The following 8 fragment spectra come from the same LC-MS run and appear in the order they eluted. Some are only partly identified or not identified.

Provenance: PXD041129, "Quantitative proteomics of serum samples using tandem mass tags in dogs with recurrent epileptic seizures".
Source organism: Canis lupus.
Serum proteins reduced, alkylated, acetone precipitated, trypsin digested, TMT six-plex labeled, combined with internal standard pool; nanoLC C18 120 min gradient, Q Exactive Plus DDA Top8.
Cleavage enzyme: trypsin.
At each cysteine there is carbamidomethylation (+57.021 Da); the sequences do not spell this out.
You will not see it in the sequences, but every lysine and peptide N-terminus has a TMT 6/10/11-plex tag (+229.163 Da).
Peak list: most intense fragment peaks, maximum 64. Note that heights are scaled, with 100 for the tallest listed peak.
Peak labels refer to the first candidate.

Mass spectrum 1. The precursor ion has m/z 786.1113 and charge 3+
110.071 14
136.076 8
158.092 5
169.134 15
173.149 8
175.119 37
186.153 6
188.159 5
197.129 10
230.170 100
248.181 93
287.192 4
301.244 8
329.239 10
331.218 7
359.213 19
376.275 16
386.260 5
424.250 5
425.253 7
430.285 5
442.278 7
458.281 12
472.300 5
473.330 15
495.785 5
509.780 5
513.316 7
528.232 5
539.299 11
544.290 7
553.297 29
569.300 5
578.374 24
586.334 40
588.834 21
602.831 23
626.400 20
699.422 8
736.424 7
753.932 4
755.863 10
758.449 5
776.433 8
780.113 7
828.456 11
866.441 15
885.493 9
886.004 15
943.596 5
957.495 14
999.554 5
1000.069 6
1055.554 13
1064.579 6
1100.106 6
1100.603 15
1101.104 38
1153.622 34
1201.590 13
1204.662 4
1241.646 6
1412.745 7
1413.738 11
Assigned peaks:
cleaved tag	230.170
b3	586.334
y1	175.119
y9²⁺	578.374
b1	359.213
b13²⁺	886.004
b10	1201.590
b2	458.281
b12	1413.738
b6	885.493
b4	699.422
p-H2O³⁺	780.113
y13²⁺	736.424
y8-NH3²⁺	513.316
a1	331.218
y18²⁺	999.554
y7	943.596
a2	430.285
y6-NH3	569.300
y7²⁺	472.300
y1-NH3	158.092
Peptide matches:
* EVQLGESGGDLVKPGGSLR | 75%

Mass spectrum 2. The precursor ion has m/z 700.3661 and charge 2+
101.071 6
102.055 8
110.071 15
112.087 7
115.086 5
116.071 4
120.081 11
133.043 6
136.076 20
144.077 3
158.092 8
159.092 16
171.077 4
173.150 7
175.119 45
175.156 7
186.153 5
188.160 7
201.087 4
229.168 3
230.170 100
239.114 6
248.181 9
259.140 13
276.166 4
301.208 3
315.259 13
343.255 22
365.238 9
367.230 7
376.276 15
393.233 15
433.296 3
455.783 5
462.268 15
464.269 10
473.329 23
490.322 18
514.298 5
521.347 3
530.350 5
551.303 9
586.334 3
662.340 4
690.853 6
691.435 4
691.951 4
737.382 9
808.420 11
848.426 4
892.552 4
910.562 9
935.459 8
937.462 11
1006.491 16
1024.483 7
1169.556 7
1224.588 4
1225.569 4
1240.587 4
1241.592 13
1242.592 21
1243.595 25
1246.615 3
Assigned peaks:
cleaved tag	230.170
y1	175.119
imm. Y	136.076
y9	1006.491
imm. W	159.092
b1	393.233
y4	462.268
y2-NH3	259.140
b5	808.420
b6	937.462
b2	464.269
b3	551.303
a1	365.238
b4	737.382
imm. E	102.055
y1-NH3	158.092
y8	935.459
imm. R-NH3	112.087
p-H2O²⁺	690.853
y2	276.166
y6	662.340
y7	848.426
Peptide matches:
* YASWAESVTR selected as M+1 | 99%
Mods: only the fixed ones | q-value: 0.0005 | Stretches of unproven order: S7-V8

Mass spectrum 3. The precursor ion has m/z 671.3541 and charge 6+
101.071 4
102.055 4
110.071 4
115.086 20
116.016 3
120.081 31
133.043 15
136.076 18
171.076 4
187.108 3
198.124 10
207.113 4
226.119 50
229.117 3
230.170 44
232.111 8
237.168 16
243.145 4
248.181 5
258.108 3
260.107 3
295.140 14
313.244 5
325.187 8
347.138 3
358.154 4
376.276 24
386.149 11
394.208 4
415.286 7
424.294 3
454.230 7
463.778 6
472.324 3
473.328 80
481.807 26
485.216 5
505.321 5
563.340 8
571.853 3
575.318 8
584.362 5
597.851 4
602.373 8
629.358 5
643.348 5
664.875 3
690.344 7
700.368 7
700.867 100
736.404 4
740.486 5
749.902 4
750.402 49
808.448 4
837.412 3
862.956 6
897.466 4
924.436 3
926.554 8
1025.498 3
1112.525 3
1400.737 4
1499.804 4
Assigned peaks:
b7²⁺	700.867
y2	473.328
int PQ	226.119
b8²⁺	750.402
cleaved tag	230.170
imm. F	120.081
b4²⁺	481.807
y1	376.276
imm. Y	136.076
y2²⁺	237.168
imm. C(cam)	133.043
int PQC	386.149
int PQ-CO	198.124
int CV-CO	232.111
y6	926.554
int CGK	575.318
y3	602.373
b5²⁺	563.340
int VPQ	325.187
b3-H2O²⁺	415.286
int PQVE	454.230
int DCGK	690.344
y6²⁺	463.778
b10²⁺	862.956
b6²⁺	643.348
y3-H2O	584.362
int VPQC	485.216
y10²⁺	808.448
imm. Q	101.071
imm. E	102.055
b8	1499.804
b7	1400.737
int VE	229.117
int CV	260.107
b3²⁺	424.294
int CVS	347.138
int VS	187.108
Peptide matches:
* KLFDYCDVPQCVSTSFDCGKPQVEPK selected as M+2 | 90%
Mods: only the fixed ones | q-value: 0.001 | Taxon: Canis lupus | Stretches of unproven order: K1-F3, P9-Q10, C11-F16, D17-K20, P21-V23

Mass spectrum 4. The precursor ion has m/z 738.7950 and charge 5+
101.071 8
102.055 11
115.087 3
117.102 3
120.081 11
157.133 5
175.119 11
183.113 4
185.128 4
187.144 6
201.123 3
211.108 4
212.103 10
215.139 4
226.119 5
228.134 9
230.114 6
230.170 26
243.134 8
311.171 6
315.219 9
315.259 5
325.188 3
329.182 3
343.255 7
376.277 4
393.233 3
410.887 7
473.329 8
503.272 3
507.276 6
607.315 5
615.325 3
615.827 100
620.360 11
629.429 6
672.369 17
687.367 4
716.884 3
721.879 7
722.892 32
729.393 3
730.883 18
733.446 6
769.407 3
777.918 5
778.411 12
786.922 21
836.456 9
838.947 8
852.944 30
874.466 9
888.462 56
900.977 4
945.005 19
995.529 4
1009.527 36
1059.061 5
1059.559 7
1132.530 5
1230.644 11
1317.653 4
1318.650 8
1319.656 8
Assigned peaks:
y8²⁺	615.827
b13²⁺	888.462
b15²⁺	1009.527
y10²⁺	722.892
b12²⁺	852.944
cleaved tag	230.170
y11²⁺	786.922
b14²⁺	945.005
b10²⁺	730.883
y9²⁺	672.369
y11-NH3²⁺	778.411
imm. E	102.055
y8	1230.644
b3	620.360
imm. F	120.081
int QT-H2O	212.103
y12²⁺	836.456
y3²⁺	315.219
int NI	228.134
int LE	243.134
y2	473.329
imm. Q	101.071
b10-H2O²⁺	721.879
y8³⁺	410.887
b16²⁺ 13C	1059.559
b4	733.446
int QT	230.114
int TL-CO	187.144
b2	507.276
int VQT-H2O	311.171
y3	629.429
y11-H2O²⁺	777.918
int AL-CO	157.133
b16²⁺	1059.061
int PQ	226.119
y8-NH3²⁺	607.315
y1	376.277
int AL	185.128
y13²⁺	900.977
b9²⁺	687.367
int TL	215.139
int VQT	329.182
y6²⁺	503.272
b1	393.233
Peptide matches:
* YNILPEREESPFALEVQTLPQTCDRPK selected as M+1 | 99%
Mods: only the fixed ones | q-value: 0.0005 | Taxon: Canis lupus | Stretches of unproven order: P5-E9, P11-F12, P20-Q21, T22-D24

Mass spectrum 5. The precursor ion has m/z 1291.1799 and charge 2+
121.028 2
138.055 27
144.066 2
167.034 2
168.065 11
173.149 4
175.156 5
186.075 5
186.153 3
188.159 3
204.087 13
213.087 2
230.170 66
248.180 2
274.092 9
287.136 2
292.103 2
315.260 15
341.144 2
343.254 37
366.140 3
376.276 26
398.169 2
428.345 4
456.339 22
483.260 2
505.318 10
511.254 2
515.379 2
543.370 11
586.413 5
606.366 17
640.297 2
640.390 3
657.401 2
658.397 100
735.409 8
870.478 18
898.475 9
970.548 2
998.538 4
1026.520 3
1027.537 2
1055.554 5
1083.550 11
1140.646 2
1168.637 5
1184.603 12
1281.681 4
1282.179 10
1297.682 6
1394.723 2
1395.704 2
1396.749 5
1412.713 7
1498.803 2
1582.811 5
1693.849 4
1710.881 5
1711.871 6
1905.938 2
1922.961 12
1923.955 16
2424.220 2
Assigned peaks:
b4	658.397
cleaved tag	230.170
b1	343.254
y1	376.276
b2	456.339
b6	870.478
y3	606.366
y15 13C	1923.955
a1	315.260
y15	1922.961
y8	1184.603
b3	543.370
y7	1083.550
p-H2O²⁺ 13C	1282.179
y2	505.318
y5	898.475
y4	735.409
y10	1412.713
b10	1297.682
y13 13C	1711.871
b9	1168.637
y12	1582.811
b8	1055.554
b11	1396.749
y13	1710.881
b7	998.538
p-H2O²⁺	1281.681
a2	428.345
y13-NH3	1693.849
b4-H2O	640.390
y6	1026.520
int PDQ	341.144
int PDQG	398.169
int DP	213.087
y15-NH3	1905.938
int TGQ	287.136
int PDQGI	511.254
a3	515.379
int PDQGIE	640.297
a9	1140.646
Peptide matches:
* LLSDPDQGIEVTGQYETEK selected as M+1 | 99%
Mods: only the fixed ones | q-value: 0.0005 | Taxon: Canis lupus | Stretches of unproven order: P5-D6

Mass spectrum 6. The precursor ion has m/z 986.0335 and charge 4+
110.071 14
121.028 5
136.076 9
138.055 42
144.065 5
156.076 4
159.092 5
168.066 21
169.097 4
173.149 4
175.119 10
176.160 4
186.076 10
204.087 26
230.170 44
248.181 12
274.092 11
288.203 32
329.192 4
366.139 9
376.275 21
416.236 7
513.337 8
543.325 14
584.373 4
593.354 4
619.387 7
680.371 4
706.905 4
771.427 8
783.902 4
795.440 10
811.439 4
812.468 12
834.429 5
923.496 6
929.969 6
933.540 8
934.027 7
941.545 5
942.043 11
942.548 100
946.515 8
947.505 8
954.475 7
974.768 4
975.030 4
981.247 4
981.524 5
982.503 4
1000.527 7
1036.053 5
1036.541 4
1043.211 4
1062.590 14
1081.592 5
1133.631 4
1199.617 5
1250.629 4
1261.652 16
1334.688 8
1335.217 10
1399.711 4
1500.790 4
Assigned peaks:
cleaved tag	230.170
y1	376.275
imm. H	110.071
y5	812.468
y5-NH3	795.440
imm. Y	136.076
y9²⁺	771.427
y2	513.337
b2	416.236
b22³⁺	1000.527
b14²⁺	929.969
y6-NH3	923.496
b16²⁺	1036.053
b19²⁺	1199.617
y8²⁺	706.905
b23³⁺	1043.211
y3	584.373
b6-NH3	982.503
y16²⁺	1133.631
Peptide matches:
* ADTYYRPGLPFYGQVLLVDEKDQPMAHK selected as M+2 | 90%
Mods: only the fixed ones | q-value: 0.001 | Stretches of unproven order: A1-D2, T3-Y12, G13-Q14, V15-L16, L17-D19, K21-D22, P24-M25

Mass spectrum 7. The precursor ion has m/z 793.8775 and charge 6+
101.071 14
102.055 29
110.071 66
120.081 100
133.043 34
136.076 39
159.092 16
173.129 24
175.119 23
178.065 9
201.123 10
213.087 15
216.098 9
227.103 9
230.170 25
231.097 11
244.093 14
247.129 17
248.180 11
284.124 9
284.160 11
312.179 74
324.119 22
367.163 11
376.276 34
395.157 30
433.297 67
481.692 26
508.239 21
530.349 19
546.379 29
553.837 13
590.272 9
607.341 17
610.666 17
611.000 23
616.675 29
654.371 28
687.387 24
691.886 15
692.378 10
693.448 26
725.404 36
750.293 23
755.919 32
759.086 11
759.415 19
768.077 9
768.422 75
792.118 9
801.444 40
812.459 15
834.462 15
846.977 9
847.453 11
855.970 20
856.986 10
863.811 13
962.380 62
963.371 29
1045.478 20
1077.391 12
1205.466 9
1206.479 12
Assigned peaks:
imm. F	120.081
b16³⁺	768.422
y2	312.179
imm. H	110.071
y7	962.380
b17³⁺	801.444
imm. Y	136.076
b15³⁺	725.404
imm. C(cam)	133.043
b9²⁺	755.919
b12³⁺	616.675
imm. E	102.055
b13³⁺	654.371
y7²⁺	481.692
cleaved tag	230.170
int IS-CO	173.129
b14³⁺	687.387
y5	750.293
y1	175.119
b11²⁺	855.970
b8²⁺	691.886
b10²⁺	812.459
int DP	213.087
b18³⁺	834.462
int NE	244.093
imm. Q	101.071
b6²⁺	553.837
y8	1077.391
y10 13C	1206.479
int TE	231.097
b11-NH3²⁺	847.453
int IS	201.123
int NE-CO	216.098
b11-H2O²⁺	846.977
y4	590.272
y10	1205.466
int ADP	284.124
Peptide matches:
* KFPSSTFEQISHLVNEVVSLTETCCAEGADPDCYDHR selected as M+1 | 80%
* KFPSSTFEQISHLVN[+0.9840]EVVSLTETCCAEGADPDCYDHR | 20%
Taxon: Canis lupus

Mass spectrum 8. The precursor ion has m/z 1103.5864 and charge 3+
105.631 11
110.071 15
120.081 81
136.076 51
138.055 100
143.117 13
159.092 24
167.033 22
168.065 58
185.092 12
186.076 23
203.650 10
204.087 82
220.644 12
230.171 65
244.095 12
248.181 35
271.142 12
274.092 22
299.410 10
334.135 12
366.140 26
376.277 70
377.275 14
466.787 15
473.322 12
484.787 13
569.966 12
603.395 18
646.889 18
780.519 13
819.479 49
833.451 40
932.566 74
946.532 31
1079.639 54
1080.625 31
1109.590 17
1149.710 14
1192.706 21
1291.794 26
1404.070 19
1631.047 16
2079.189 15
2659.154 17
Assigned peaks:
imm. F	120.081
b6	932.566
y1	376.277
cleaved tag	230.171
b7	1079.639
imm. Y	136.076
b5	819.479
y5	833.451
y6	946.532
b9	1291.794
imm. W	159.092
b8	1192.706
y3	603.395
y7	1109.590
Peptide matches:
* LEFSLLFLVFDENESWYIDDNIK selected as M+1 | 85%
Mods: only the fixed ones | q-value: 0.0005 | Stretches of unproven order: L1-L5, F10-W16, N21-I22